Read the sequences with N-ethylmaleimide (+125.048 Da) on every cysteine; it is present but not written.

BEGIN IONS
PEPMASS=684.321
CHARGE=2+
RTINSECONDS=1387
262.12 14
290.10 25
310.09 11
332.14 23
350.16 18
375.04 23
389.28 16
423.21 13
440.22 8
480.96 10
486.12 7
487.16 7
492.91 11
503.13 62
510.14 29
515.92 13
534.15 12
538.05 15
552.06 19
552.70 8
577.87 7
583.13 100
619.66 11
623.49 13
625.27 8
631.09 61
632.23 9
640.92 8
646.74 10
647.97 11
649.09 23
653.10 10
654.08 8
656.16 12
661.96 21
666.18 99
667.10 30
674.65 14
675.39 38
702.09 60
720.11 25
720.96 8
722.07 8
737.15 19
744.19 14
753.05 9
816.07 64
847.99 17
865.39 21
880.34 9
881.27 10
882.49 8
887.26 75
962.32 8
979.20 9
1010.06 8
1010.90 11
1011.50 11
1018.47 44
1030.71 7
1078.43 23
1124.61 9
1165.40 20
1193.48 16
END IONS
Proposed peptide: TTFMANAQNVDR - 99%
Modifications: none
Monoisotopic mass: 1366.6299 Da
Share of listed intensity explained: 70%
Bond coverage: 10 of 11
What each peak is:
- y2, 290.10
- b3-18, 332.14
- b3, 350.16
- y3, 389.28
- b4, 480.96
- y4-17, 486.12
- y4, 503.13
- b5-18, 534.15
- b5, 552.06
- y10^2+, 583.13
- y5, 631.09
- y5 M+1, 632.23
- b6-17, 649.09
- b6, 666.18
- b6 M+1, 667.10
- precursor-18^2+, 675.39
- y6, 702.09
- b7-17, 720.11
- b7-17 M+1, 720.96
- b7, 737.15
- y7, 816.07
- b8, 865.39
- y8, 887.26
- b9-17, 962.32
- b9, 979.20
- y9, 1018.47
- b10, 1078.43
- y10, 1165.40
- b11, 1193.48

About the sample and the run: Enzymatic digestion was performed using trypsin. Spectra were acquired by CID fragmentation; the instrument was Orbitrap Fusion Lumos. Fragment tolerance: 0.5 m/z.